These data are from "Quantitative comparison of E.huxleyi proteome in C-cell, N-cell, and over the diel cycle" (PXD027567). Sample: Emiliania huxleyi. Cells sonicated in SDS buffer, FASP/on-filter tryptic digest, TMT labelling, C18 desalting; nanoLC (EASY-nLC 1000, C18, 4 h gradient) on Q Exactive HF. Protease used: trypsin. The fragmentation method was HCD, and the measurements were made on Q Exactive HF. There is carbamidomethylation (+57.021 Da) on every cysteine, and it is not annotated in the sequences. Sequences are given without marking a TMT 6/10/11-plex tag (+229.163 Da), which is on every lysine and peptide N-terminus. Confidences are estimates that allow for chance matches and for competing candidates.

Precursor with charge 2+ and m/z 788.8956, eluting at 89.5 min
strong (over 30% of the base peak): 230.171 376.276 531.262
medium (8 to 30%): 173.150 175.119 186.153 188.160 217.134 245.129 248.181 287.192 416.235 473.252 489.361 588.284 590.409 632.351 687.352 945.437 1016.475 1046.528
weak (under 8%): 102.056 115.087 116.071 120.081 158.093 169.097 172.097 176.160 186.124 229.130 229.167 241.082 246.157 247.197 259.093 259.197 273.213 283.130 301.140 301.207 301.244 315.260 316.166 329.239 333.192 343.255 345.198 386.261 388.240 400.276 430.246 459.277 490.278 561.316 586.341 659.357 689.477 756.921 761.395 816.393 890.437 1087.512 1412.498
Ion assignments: 102.056 [imm(E)], 120.081 [imm(F)], 158.093 [y1-17], 175.119 [y1], 229.130 [y2-17], 230.171 [intact tag], 246.157 [y2], 259.197 [a1], 287.192 [b1], 316.166 [int. APF], 388.240 [a2], 416.235 [b2], 473.252 [y4-17], 490.278 [y4], 531.262 [b3], 561.316 [y5], 588.284 [b4], 632.351 [y6], 659.357 [a5], 687.352 [b5], 761.395 [y7], 816.393 [b6], 890.437 [y8], 945.437 [b7], 1016.475 [b8], 1046.528 [y10], 1087.512 [b9]
Candidates, best first:
  GEDGVEEAAPFAR: 0.99
Modified residues: only the fixed ones | Precursor error: +2.2 ppm | Share of listed intensity explained: 59% | Precursor neutral mass: 1575.777 Da